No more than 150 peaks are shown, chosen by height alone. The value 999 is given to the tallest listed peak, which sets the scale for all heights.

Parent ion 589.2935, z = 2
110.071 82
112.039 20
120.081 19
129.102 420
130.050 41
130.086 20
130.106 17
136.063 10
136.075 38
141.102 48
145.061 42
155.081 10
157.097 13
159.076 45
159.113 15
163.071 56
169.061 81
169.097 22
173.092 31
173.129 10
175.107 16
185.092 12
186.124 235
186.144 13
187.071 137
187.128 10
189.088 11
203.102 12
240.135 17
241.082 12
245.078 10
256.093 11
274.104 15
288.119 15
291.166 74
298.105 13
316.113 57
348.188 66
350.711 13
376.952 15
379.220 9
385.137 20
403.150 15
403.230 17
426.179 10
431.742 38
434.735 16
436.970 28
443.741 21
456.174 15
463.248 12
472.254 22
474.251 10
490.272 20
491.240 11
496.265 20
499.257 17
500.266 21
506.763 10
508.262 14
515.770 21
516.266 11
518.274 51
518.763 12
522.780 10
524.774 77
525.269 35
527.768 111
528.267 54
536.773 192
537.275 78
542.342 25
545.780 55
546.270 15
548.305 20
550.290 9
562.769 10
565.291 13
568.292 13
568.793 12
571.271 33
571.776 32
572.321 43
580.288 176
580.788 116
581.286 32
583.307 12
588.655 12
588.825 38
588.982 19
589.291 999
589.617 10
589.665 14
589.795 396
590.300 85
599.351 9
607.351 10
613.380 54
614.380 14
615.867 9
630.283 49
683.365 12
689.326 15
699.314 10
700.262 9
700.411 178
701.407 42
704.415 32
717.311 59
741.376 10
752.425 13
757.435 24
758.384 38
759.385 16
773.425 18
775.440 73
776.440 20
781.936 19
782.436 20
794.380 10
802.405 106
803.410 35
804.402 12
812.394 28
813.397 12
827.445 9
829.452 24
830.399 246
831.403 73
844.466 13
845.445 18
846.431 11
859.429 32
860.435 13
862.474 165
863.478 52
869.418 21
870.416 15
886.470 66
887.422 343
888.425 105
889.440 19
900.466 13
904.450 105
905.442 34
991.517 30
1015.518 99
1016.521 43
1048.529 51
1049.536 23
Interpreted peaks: 163.071 y_2 +GS, 291.166 y_3 +K, 348.188 y_4 +G, 548.305 y_6 +SL, 775.440 y_8 +AR, 862.474 y_9 +S, 431.742 y_9++, 991.517 y_10 +E, 496.265 y_10++, 1048.529 y_11 +G, 524.774 y_11++, 130.050 b_1 +[Acetyl]-S, 187.071 b_2 +G, 316.113 b_3 +E, 403.150 b_4 +S, 630.283 b_6 +AR, 717.311 b_7 +S, 830.399 b_8 +L, 887.422 b_9 +G, 1015.518 b_10 +K, 508.262 b_10++, 536.773 b_11++ +G, 145.061 y_2-H2O, 757.435 y_8-H2O, 379.220 y_8-H2O++, 844.466 y_9-H2O, 845.445 y_9-NH3, 515.770 y_11-H2O++, 169.061 b_2-H2O, 298.105 b_3-H2O, 385.137 b_4-H2O, 456.174 b_5-H2O, 812.394 b_8-H2O, 869.418 b_9-H2O, 499.257 b_10-H2O++, 527.768 b_11-H2O++, 159.076 a_2, 288.119 a_3, 689.326 a_7, 802.405 a_8, 859.429 a_9, 580.288 precursor-H2O++, 589.291 precursor++, 186.124 internal-GK, 256.093 internal-GES-H2O, 274.104 internal-GES, 187.128 internal-GK isotope, 528.267 b_11-H2O++ isotope, 537.275 b_11++ isotope, 580.788 precursor-H2O++ isotope, 581.286 precursor-H2O++ 2nd isotope, 589.795 precursor++ isotope, 590.300 precursor++ 2nd isotope, 776.440 y_8 isotope, 803.410 a_8 isotope, 813.397 b_8-H2O isotope, 831.403 b_8 isotope, 860.435 a_9 isotope, 863.478 y_9 isotope, 870.416 b_9-H2O isotope, 888.425 b_9 isotope, 1016.521 b_10 isotope, 1049.536 y_11 isotope
Matches:
1. [Acetyl]-SGESARSLGKGS: near certain
Bond coverage: 10 of 11 | Source protein: Glutathione S-transferase omega-1 (GSTO1, P78417) | Species: Homo sapiens | Measured neutral mass: 1176.572 Da | Order taken from the database: A5-R6

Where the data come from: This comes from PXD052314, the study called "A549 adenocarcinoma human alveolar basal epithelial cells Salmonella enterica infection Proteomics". The study covers Escherichia coli and Homo sapiens. The sample: strain: A549; material: cells. No enzymatic digestion preceded the measurement of these peptides. Acquisition details: instrument Orbitrap Exploris 480, fragmentation HCD.